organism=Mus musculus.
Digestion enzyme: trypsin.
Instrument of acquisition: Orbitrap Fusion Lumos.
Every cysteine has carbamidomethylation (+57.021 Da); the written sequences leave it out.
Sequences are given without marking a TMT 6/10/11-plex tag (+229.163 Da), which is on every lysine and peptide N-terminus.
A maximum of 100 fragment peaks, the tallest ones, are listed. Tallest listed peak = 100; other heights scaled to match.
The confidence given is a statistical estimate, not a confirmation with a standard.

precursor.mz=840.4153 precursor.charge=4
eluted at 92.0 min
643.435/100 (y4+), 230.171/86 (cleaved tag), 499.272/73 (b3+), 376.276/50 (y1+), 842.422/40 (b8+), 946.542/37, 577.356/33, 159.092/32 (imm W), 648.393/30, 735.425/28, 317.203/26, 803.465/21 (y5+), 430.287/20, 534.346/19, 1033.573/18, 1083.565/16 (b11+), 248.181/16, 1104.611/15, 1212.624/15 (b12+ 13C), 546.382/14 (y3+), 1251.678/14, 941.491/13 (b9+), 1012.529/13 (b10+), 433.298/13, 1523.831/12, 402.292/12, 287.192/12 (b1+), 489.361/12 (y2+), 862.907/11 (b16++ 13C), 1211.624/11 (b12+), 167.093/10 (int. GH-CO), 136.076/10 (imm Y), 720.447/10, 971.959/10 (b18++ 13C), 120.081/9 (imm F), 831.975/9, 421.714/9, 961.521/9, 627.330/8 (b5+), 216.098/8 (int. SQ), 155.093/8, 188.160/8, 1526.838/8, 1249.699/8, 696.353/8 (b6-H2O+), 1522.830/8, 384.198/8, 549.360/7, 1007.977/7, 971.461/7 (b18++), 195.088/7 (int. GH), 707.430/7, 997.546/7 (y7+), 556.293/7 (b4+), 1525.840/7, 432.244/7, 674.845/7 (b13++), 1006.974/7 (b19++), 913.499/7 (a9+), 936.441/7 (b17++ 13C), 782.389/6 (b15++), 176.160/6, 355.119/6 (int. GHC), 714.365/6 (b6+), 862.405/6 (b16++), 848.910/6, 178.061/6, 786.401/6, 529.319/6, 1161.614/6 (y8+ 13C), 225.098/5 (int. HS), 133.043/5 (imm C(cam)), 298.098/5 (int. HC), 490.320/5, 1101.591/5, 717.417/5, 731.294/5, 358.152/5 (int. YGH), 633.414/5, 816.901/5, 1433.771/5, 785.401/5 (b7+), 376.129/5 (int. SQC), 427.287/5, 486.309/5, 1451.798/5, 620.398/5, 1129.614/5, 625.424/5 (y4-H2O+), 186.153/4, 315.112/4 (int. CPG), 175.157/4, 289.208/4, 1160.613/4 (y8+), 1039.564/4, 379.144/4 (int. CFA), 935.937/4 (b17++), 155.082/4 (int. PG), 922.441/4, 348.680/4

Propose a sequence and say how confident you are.
GPN[+0.9840]GASAGVAAQHSQCFAAWYGHCPGLK
Estimated probability: 0.98

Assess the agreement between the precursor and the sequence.
The m/z calculates to 840.4117, so the error is +4.3 ppm.

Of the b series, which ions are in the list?
b1, b3, b4, b5, b6, b7, b8, b9, b10, b11, b12, b13, b15, b16, b17, b18 and b19.

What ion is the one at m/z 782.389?
m/z 782.389 is labelled b15++, which refers to the first 15 residues (GPNGASAGVAAQHSQ), charge 2+.